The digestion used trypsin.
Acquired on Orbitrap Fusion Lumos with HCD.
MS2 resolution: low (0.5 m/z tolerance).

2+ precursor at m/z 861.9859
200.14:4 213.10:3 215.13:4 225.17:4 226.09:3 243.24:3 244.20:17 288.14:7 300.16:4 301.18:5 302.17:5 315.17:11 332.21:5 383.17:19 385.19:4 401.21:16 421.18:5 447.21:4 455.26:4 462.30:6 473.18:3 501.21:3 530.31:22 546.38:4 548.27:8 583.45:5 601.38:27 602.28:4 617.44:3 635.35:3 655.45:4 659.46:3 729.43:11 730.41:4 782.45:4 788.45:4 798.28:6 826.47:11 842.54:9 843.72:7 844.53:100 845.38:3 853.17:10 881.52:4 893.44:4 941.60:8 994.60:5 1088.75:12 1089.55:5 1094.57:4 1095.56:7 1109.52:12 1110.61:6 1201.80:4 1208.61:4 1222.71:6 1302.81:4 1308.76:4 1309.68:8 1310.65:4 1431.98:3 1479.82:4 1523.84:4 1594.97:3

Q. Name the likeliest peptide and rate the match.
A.
* KYETLFVLKPDLEK, 99%

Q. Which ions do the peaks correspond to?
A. [(421.18, "b3"), (601.38, "y5"), (602.28, "y5 M+1"), (617.44, "b5-H2O"), (635.35, "b5"), (729.43, "y6"), (730.41, "y6 M+1"), (782.45, "b6"), (842.54, "y7"), (853.17, "p-H2O++"), (881.52, "b7"), (941.60, "y8"), (994.60, "b8"), (1088.75, "y9"), (1089.55, "y9 M+1"), (1302.81, "y11"), (1431.98, "y12"), (1594.97, "y13")]

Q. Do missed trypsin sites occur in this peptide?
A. 1 left uncut: after K1.

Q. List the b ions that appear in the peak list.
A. b3, b5, b6, b7 and b8.

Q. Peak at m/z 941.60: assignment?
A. That peak, m/z 941.60, is y8: the last 8 residues (VLKPDLEK), charge 1+.

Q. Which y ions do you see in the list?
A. y5, y6, y7, y8, y9, y11, y12 and y13.